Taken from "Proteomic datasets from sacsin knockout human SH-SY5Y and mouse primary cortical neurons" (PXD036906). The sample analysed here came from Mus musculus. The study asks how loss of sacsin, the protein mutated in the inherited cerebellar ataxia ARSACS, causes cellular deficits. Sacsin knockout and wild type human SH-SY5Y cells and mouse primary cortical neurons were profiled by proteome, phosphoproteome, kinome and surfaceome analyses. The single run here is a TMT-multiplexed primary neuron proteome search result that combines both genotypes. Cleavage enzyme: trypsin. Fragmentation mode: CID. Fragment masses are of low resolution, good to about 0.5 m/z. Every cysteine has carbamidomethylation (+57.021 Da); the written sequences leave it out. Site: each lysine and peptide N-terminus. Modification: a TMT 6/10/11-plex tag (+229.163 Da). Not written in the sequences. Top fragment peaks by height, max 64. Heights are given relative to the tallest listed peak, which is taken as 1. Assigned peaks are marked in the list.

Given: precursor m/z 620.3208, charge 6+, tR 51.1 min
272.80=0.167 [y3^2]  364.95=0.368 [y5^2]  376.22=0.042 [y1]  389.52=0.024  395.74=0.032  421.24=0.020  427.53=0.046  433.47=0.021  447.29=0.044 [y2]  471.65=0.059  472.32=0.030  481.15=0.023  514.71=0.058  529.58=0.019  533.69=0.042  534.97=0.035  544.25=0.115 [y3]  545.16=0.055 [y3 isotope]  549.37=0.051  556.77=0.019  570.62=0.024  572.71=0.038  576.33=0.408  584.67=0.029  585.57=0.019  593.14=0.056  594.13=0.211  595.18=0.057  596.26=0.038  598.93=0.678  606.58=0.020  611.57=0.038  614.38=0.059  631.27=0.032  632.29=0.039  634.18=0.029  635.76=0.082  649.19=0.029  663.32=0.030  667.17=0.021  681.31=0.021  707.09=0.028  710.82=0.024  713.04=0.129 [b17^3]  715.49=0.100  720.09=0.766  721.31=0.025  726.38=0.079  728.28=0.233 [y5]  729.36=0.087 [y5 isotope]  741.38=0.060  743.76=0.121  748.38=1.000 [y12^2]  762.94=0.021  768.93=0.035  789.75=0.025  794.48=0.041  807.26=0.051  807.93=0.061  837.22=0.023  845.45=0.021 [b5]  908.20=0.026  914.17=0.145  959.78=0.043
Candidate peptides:
1. RPFTNDHSLDEGMGLVHSNTATEHIPSPAK [99%]
Chemical formula: C155[13C]8H256N44[15N]2O51S
Monoisotopic mass: 3715.8782 Da
Matched intensity: 35%
Cleavages seen: 7 of 29
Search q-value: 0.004
Protein's organism: Mus musculus
Observed mass: 3715.881 Da
Order not shown by the fragments: R1-N5, D6-H17, N19-I25, P26-S27